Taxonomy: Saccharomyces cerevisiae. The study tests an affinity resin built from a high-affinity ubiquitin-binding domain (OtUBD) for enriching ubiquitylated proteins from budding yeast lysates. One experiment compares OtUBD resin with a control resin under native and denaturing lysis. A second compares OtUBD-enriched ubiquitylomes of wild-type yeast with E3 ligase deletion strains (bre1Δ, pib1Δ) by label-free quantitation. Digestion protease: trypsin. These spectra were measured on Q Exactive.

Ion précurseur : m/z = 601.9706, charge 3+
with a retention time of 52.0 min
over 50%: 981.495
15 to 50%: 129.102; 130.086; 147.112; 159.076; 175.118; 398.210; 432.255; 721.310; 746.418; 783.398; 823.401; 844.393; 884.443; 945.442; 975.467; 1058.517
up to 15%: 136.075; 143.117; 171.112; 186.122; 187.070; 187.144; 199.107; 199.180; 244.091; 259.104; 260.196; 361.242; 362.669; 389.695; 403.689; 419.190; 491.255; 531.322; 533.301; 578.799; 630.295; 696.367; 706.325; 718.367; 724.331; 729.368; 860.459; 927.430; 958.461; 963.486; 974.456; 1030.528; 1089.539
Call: HSKQENVPTSYTSGLR [almost certain, 99%]
Formula: C76H122N24O27; Theoretical neutral mass: 1802.8911 Da; Cleavages seen: 8 of 15; Protein match: Broad-specificity phosphatase YOR283W (YOR283W, Q12040); Residues: 86-101; Observed mass: 1802.890 Da; Order not shown by the fragments: H1-N6, S13-L15
Peak labels:
- 175.118: y1 +R
- 432.255: y4 +SGL
- 533.301: y5 +T
- 696.367: y6 +Y
- 783.398: y7 +S
- 884.443: y8 +T
- 981.495: y9 +P
- 491.255: y9++
- 724.331: b6
- 362.669: b6++
- 823.401: b7 +V
- 963.486: y9-H2O
- 706.325: b6-H2O
- 403.689: b7-NH3++
- 143.117: GL-CO internal
- 171.112: GL internal
- 199.107: PT internal
- 244.091: EN internal
- 136.075: immonium Y